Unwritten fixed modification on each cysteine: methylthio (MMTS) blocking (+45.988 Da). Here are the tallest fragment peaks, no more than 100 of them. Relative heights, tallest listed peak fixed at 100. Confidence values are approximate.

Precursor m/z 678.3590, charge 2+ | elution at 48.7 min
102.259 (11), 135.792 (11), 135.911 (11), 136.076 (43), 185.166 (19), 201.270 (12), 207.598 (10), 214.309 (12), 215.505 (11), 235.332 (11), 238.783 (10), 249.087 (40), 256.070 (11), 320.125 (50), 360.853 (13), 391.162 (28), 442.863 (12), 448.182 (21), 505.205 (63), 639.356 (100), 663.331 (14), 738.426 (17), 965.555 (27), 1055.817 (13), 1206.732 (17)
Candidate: [+27.9949]-YGAAGGLVPGGPGVR [0.90]
Modifications: formylation on the N-terminus
Molecular formula: C60H94N18O18
Bond coverage: 7 of 14
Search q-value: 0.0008
Measured neutral mass: 1354.703 Da
Order not fixed by the main ion series: Y1-G2, P9-R15
Assigned peaks: 639.356 is y7 | 505.205 is b6 | 320.125 is b3 | 136.076 is imm. Y | 249.087 is b2 | 391.162 is b4 | 965.555 is y11 | 448.182 is b5 | 738.426 is y8

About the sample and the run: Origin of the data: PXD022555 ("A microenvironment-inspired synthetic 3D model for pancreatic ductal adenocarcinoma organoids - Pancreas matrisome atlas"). The sample was obtained from Mus musculus. Atlas of the normal mouse pancreas matrisome, built to inform a synthetic 3D matrix for pancreatic ductal adenocarcinoma organoids. Extracellular matrix proteins from normal pancreata of 10 C57BL/6 mice were profiled by label-free LC-MS/MS. The sample: strain: C57BL/6; material: pancreas; health: normal; extract: extracellular matrix proteins. Proteins were digested with trypsin. Spectra were acquired on Q Exactive HF-X.